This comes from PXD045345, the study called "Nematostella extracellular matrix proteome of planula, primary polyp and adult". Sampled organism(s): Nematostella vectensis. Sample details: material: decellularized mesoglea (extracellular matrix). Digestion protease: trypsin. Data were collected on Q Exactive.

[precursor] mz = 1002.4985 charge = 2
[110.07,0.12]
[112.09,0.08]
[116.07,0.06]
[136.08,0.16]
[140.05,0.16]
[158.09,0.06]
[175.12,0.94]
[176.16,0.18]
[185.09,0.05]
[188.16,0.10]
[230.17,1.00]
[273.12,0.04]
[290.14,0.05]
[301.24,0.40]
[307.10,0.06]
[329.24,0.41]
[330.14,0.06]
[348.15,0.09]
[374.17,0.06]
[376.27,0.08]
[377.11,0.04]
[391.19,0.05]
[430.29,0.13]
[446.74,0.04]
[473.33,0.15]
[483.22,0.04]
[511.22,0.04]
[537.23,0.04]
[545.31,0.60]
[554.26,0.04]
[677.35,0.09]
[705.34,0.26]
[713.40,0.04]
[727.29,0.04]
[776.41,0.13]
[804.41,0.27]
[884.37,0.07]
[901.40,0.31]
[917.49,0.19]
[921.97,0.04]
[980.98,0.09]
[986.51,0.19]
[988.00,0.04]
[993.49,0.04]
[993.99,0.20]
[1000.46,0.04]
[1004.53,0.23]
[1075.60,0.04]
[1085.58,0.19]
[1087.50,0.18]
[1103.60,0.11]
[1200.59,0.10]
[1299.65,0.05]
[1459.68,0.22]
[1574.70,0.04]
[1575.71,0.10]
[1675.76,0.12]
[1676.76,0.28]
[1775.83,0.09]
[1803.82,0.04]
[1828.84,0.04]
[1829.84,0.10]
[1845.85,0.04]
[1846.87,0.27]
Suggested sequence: (tmt)-VTDC(cam)VISVPSYYTDR (prob. 99%)
Precursor mass error: -2.4 ppm; Order taken from the database: P9-Y11
Annotated peaks: 175.12 is y1, 290.14 is y2, 391.19 is y3, 554.26 is y4, 901.40 is y7, 1000.46 is y8, 1087.50 is y9, 1200.59 is y10, 1299.65 is y11, 1459.68 is y12, 1574.70 is y13, 1675.76 is y14, 329.24 is b1, 430.29 is b2, 545.31 is b3, 705.34 is b4, 804.41 is b5, 917.49 is b6, 1004.53 is b7, 1103.60 is b8, 158.09 is y1-17, 273.12 is y2-17, 374.17 is y3-17, 537.23 is y4-17, 884.37 is y7-17, 986.51 is b7-18, 1085.58 is b8-18, 301.24 is a1, 677.35 is a4, 776.41 is a5, 1075.60 is a8, 993.49 is p-18^2, 993.99 is p-17^2, 185.09 is internal-PS, 330.14 is internal-PSY-18, 348.15 is internal-PSY, 377.11 is internal-TDC(cam), 511.22 is internal-PSYY, 727.29 is internal-PSYYTD, 112.09 is R-17 immonium, 136.08 is Y immonium, 230.17 is whole tag